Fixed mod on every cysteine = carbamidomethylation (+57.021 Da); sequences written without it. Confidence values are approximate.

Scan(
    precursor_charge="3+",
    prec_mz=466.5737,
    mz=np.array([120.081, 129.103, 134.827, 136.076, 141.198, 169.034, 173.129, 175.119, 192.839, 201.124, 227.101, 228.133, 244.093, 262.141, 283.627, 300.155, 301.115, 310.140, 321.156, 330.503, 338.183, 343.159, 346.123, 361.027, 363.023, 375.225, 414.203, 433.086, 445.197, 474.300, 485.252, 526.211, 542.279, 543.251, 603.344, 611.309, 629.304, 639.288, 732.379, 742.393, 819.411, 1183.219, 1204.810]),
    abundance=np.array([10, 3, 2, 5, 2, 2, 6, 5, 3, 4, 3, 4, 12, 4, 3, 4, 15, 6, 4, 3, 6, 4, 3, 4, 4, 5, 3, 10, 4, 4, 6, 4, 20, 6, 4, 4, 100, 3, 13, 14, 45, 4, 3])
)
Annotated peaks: 175.12 [y1 +R] | 338.18 [y2 +Y] | 485.25 [y3 +F] | 542.28 [y4 +G] | 629.30 [y5 +S] | 742.39 [y6 +L] | 244.09 [b2 +NE] | 301.12 [b3 +G] | 414.20 [b4 +L] | 543.25 [b5 +E] | 321.16 [y2-NH3] | 526.21 [b5-NH3] | 639.29 [b6-NH3] | 173.13 [int. LS-CO] | 201.12 [int. LS] | 300.16 [int. EGL] | 120.08 [immonium F] | 136.08 [immonium Y]
What it could be: {"NEGLELLSGFYR": 0.99}
Molecular formula: C63H96N16O20
Calculated mass: 1396.6987 Da
Explained intensity: 61%
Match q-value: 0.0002
Protein: Myb-binding protein 1A-like protein (LOC113502868, A0A7E5WJ99)
Position in protein: 988-999
Measured neutral mass: 1396.699 Da
Order not fixed by the main ion series: N1-E2

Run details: Species in the dataset: Spodoptera frugiperda and Trichoplusia ni. Conditions of this sample: strain: High Five; material: cells; extract: tryptic peptides, high pH reversed-phase prefractionated; method: MaxQuant Andromeda peak list, HCD FTMS. The protease used was trypsin. The software merged each recognised isotope cluster into one peak at charge 1.